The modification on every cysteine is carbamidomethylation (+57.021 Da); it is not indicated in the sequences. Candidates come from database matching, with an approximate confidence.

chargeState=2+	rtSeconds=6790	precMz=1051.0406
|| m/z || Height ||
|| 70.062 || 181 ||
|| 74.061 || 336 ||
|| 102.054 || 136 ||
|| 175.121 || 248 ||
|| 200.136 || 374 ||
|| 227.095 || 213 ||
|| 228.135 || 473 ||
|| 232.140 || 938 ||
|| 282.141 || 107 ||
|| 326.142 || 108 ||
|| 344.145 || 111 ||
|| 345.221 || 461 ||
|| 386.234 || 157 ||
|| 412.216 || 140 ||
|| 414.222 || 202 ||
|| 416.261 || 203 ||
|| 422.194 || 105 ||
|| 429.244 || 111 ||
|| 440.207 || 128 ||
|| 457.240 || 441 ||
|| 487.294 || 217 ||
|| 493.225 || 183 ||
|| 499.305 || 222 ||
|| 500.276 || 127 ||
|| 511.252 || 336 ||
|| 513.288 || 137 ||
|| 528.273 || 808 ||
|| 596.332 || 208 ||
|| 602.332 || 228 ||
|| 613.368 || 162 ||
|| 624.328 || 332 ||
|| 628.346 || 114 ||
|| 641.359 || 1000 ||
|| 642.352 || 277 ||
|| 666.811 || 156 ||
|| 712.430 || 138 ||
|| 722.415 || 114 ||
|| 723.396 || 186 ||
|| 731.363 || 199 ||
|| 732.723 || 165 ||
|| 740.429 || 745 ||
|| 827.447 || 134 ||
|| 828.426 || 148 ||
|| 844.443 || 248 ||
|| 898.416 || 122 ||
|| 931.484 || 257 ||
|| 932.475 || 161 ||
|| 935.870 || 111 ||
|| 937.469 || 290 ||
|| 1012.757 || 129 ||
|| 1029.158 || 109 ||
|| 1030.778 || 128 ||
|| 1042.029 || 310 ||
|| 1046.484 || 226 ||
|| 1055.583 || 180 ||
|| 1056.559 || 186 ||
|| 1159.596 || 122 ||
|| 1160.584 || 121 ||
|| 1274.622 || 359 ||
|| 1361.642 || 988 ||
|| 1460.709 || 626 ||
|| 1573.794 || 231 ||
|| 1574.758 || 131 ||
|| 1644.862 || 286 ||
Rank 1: NITGAAIVSDLDSIEDAALGR
Match confidence: secure
Close rivals: n/a
Precursor mass error: -1.5 ppm
Bonds covered: 17 of 20
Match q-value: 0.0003
Measured neutral mass: 2100.067 Da
Stretches of unproven order: N1-I2, T3-A5
Ions assigned: {"74.061": "immonium T", "102.054": "immonium E", "175.121": "y1+", "200.136": "a2+", "228.135": "b2+", "232.140": "y2+", "344.145": "internal DLD", "345.221": "y3+", "416.261": "y4+", "429.244": "a5+", "440.207": "b5-NH3+", "457.240": "b5+", "487.294": "y5+", "511.252": "b6-NH3+", "528.273": "b6+", "602.332": "y6+", "613.368": "a7+", "624.328": "b7-NH3+", "641.359": "b7+", "712.430": "a8+", "722.415": "b8-H2O+", "723.396": "b8-NH3+", "731.363": "y7+", "740.429": "b8+", "827.447": "b9+", "844.443": "y8+", "931.484": "y9+", "937.469": "y19++", "1042.029": "precursor-H2O++", "1055.583": "b11+", "1159.596": "y11+", "1274.622": "y12+", "1361.642": "y13+", "1460.709": "y14+", "1573.794": "y15+", "1644.862": "y16+"}

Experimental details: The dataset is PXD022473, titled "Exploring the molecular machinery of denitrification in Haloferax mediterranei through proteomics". The sample is from Haloferax mediterranei ATCC 33500. Experimental condition: strain: R-4 (ATCC 33500); material: membrane fraction (detergent micelles); genotype: wild type; treatment: anaerobic with 50 mM nitrate (denitrifying); time: 6 days anaerobic incubation; medium: 20% salt water with 0.5% yeast extract; extract: Triton X-100 solubilised membrane proteins; method: reversed-phase peptide LC, positive ESI QTOF, Auto MS/MS. The digest was prepared with trypsin. Frag. method: CID.